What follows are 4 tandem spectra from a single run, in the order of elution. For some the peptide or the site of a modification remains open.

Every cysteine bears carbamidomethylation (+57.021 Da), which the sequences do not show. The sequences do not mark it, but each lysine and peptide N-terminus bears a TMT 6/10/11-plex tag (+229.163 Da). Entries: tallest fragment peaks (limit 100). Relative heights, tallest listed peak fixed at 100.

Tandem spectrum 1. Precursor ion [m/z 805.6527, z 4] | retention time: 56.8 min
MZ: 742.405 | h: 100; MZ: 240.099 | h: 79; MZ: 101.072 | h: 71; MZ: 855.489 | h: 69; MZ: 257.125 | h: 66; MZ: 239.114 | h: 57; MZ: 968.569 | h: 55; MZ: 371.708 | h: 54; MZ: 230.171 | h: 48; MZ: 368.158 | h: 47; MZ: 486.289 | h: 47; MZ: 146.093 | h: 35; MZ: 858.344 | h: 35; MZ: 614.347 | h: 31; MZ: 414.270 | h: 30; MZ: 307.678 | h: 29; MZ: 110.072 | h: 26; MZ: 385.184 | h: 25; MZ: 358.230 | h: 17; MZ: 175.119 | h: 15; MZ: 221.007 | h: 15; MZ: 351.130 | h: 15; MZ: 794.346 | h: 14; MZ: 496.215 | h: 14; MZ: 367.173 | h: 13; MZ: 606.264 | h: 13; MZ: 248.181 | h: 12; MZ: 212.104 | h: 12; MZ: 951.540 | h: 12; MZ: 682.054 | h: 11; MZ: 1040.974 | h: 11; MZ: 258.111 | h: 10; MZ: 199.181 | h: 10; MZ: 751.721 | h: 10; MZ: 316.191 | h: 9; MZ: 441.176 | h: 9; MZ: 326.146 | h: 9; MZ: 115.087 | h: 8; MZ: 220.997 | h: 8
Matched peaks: 858.34 -> y7+ | 358.23 -> b1+ +Q | 486.29 -> b2+ +Q | 614.35 -> b3+ +Q | 742.41 -> b4+ +Q | 855.49 -> b5+ +L | 968.57 -> b6+ +L | 326.15 -> y3-CH4SO+ | 441.18 -> y4-CH4SO+ | 794.35 -> y7-CH4SO+ | 951.54 -> b6-NH3+ | 385.18 -> internal QQQ | 606.26 -> internal PQQN[Deamidated]H | 101.07 -> imm(Q) | 110.07 -> imm(H) | 230.17 -> intact tag
Leading candidate: QQQQLLIQQQQQQQQQQPQQN[Deamidated]HM[Oxidation]S
Confidence: weak, 40%
Runners-up: QQQQLLIQQQQQQQQQQPQQ[Deamidated]NHM[Oxidation]S [very weak, 20%]; QQQQLLIQQQQQQQQQQPQ[Deamidated]QNHM[Oxidation]S [very weak, 15%]

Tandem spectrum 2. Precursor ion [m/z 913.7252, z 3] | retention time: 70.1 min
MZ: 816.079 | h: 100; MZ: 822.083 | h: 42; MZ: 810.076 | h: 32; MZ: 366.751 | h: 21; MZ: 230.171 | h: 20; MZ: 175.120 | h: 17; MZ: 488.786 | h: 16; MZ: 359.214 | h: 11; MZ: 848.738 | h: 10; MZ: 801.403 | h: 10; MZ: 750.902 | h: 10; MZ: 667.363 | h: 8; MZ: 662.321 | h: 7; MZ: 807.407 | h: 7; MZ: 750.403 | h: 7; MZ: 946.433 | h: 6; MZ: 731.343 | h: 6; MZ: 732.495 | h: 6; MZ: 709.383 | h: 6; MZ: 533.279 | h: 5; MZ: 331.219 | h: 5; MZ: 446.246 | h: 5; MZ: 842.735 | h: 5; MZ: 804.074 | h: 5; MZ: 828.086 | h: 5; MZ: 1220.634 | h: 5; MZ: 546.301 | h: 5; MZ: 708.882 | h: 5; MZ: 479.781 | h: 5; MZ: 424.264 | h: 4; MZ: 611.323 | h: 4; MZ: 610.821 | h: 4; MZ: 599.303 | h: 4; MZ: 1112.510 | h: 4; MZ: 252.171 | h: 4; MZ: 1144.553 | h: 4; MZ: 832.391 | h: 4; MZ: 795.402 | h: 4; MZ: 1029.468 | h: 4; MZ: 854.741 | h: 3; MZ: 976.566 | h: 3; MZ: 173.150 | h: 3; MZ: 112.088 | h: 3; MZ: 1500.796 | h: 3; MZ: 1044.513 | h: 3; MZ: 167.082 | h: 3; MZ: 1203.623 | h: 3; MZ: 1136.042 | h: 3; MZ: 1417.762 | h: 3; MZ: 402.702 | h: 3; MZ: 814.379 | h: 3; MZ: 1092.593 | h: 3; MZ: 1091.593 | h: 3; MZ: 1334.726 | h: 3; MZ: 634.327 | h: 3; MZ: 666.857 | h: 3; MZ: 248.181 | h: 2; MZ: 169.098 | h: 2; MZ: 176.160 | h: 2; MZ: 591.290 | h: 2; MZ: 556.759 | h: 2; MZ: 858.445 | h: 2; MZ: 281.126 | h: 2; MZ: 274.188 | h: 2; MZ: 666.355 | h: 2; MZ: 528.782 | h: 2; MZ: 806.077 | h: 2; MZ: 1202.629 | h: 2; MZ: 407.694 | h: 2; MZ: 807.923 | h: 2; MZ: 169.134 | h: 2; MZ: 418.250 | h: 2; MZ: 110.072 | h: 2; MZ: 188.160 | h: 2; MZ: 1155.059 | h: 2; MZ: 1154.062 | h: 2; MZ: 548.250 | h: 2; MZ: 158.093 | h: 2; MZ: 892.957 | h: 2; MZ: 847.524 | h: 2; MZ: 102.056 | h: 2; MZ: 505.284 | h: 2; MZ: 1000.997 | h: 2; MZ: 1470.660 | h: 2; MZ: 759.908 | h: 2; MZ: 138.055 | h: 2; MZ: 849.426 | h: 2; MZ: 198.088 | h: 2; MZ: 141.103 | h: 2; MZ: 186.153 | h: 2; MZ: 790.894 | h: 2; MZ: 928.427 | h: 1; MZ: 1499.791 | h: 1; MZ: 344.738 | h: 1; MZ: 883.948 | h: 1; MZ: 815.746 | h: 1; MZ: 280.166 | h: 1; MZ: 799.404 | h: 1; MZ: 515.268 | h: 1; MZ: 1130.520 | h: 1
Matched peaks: 175.12 -> y1+ +R | 274.19 -> y2+ +V | 732.50 -> y4+ +TK | 366.75 -> y4++ | 847.52 -> y5+ +D | 424.26 -> y5++ | 976.57 -> y6+ +E | 488.79 -> y6++ | 1091.59 -> y7+ +D | 546.30 -> y7++ | 1220.63 -> y8+ +E | 610.82 -> y8++ | 667.36 -> y9++ +I | 359.21 -> b1+ +E | 446.25 -> b2+ +S | 533.28 -> b3+ +S | 662.32 -> b4+ +E | 158.09 -> y1-NH3+ | 479.78 -> y6-H2O++ | 1202.63 -> y8-H2O+ | 708.88 -> y10-H3PO4++ | 515.27 -> b3-H2O+ | 731.34 -> b5-H3PO4+ | 832.39 -> b6-H3PO4+ | 946.43 -> b7-H3PO4+ | 331.22 -> a1+ | 418.25 -> a2+ | 505.28 -> a3+ | 634.33 -> a4+ | 102.06 -> imm(E) | 112.09 -> imm(R-NH3) | 230.17 -> intact tag | 611.32 -> y8++ 13C | 709.38 -> y10-H3PO4++ 13C | 1092.59 -> y7+ 13C | 1203.62 -> y8-H2O+ 13C
Leading candidate: ESSES[Phospho]TNT[Phospho]T[Phospho]IEDEDTKVR
Confidence: moderate, 75%
Runners-up: ESSEST[Phospho]NT[Phospho]T[Phospho]IEDEDTKVR [very weak, 20%]
The peaks do not settle the modification site.
Organism: Mus musculus

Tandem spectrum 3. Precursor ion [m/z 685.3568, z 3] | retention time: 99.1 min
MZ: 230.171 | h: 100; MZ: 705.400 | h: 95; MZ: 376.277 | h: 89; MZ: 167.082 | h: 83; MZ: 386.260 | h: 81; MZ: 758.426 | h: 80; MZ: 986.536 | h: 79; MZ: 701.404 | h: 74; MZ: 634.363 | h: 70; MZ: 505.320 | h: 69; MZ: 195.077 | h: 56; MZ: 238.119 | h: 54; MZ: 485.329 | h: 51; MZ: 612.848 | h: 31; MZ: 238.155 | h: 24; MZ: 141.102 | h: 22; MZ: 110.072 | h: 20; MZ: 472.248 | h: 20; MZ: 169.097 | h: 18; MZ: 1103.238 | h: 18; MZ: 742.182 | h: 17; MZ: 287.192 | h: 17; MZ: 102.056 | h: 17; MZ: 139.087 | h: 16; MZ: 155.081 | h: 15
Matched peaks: 376.28 -> y1+ +K | 505.32 -> y2+ +E | 634.36 -> y3+ +E | 705.40 -> y4+ +A | 287.19 -> b1+ +G | 386.26 -> b2+ +V | 485.33 -> b3+ +V | 102.06 -> imm(E) | 230.17 -> intact tag
Leading candidate: GVVT[Phospho]N[Deamidated]GLDVSPAEEK
Confidence: moderate, 70%
Runners-up: GVVT[Phospho]NGLDVSPAEEK via the M+1 peak [very weak, 10%]; GVVTNGLDVS[Phospho]PAEEK via the M+1 peak [very weak, 5%]
Organism: Mus musculus

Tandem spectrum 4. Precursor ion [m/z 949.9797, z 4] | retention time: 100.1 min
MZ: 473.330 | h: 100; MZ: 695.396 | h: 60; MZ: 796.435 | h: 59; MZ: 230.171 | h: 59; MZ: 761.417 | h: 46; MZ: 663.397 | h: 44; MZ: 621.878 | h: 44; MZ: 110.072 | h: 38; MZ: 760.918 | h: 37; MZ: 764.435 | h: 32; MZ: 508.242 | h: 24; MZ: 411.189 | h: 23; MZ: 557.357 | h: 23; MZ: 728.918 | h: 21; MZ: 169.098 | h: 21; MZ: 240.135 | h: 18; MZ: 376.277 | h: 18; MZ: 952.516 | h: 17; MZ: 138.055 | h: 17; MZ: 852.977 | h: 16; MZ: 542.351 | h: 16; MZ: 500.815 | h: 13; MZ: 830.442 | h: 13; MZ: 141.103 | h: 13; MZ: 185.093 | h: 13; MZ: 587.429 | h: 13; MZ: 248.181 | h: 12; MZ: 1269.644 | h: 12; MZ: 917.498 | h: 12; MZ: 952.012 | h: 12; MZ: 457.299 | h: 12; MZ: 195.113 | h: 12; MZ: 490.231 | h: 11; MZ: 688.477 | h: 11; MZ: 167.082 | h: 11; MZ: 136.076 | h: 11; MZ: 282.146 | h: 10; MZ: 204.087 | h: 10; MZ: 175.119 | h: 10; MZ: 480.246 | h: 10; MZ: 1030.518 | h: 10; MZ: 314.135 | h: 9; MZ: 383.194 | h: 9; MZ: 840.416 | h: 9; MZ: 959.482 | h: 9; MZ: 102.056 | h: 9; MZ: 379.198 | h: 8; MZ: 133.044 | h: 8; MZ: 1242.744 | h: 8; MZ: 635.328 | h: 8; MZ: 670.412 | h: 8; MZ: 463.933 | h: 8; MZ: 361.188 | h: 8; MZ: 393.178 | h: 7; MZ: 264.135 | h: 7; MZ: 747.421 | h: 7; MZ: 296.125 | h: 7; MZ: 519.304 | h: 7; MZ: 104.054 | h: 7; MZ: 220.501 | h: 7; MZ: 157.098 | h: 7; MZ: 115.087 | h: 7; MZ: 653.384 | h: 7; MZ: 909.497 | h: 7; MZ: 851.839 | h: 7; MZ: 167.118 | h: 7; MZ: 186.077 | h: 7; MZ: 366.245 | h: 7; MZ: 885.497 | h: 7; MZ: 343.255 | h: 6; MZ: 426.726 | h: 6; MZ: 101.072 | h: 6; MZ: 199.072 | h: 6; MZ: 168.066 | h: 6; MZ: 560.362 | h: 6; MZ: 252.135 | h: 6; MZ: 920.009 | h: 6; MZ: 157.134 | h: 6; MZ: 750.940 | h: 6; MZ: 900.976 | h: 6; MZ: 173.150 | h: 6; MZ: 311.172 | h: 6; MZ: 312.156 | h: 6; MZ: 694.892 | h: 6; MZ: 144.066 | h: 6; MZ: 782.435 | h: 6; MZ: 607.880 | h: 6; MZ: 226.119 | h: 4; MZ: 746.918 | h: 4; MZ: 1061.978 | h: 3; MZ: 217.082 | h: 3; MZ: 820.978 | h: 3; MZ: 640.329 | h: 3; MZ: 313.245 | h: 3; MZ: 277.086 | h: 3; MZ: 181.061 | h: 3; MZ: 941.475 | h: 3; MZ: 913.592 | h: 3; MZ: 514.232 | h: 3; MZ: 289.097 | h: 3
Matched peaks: 376.28 -> y1+ +K | 473.33 -> y2+ +P | 640.33 -> y3+ +S[Phospho] | 587.43 -> b1+ +K | 688.48 -> b2+ +T | 913.59 -> b4+ +PQ | 457.30 -> b4++ | 500.82 -> b5++ +S | 557.36 -> b6++ +L | 1242.74 -> b7+ +E | 621.88 -> b7++ | 695.40 -> b8++ +M[Oxidation] | 760.92 -> b9++ +M | 796.44 -> b10++ +A | 852.98 -> b11++ +I | 917.50 -> b12++ +E | 542.35 -> y3-H3PO4+ | 312.16 -> y3-NH3++ | 670.41 -> y4-H3PO4+ | 830.44 -> y5-H3PO4+ | 959.48 -> y6-H3PO4+ | 480.25 -> y6-H3PO4++ | 1030.52 -> y7-H3PO4+ | 1269.64 -> y10-H3PO4+ | 635.33 -> y10-H3PO4++ | 840.42 -> y14-H3PO4++ | 952.01 -> b13-H2O++ | 141.10 -> internal PA-CO | 157.10 -> internal SP-CO | 167.08 -> internal SP-H2O | 167.12 -> internal PP-CO | 169.10 -> internal PA | 185.09 -> internal SP | 195.11 -> internal PP | 199.07 -> internal ES-H2O | 217.08 -> internal ES | 226.12 -> internal PQ | 240.14 -> internal PAA | 264.14 -> internal SPP-H2O | 277.09 -> internal EM[Oxidation] | 282.15 -> internal SPP | 289.10 -> internal CQ | 296.13 -> internal ESP-H2O | 311.17 -> internal PAAA | 314.14 -> internal ESP | 379.20 -> internal SPPP | 411.19 -> internal ESPP | 508.24 -> internal PPPSE | 101.07 -> imm(Q) | 102.06 -> imm(E) | 104.05 -> imm(M) | 133.04 -> imm(C(cam)) | 230.17 -> intact tag | 761.42 -> b9++ 13C | 952.52 -> b13-H2O++ 13C
Leading candidate: KTPQSLEM[Oxidation]MAIESPPPSEPAAAECQS[Phospho]PK via the M+2 peak
Confidence: very strong, 99%
Mods: oxidation on M8 and phosphorylation on S26
Explained intensity: 69%
Organism: Mus musculus
Order not shown by the fragments: P3-Q4, S13-Q25

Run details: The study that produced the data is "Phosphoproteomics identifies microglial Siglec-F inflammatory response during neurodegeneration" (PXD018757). The sample was sourced from Mus musculus. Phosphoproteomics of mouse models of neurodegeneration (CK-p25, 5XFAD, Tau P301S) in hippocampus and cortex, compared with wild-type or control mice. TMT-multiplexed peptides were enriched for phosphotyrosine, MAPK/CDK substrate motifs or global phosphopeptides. Sample details: method: TMT labelled, phosphopeptide enrichment, LC-MS/MS. Protease for the digest: trypsin. Spectra were acquired by HCD fragmentation.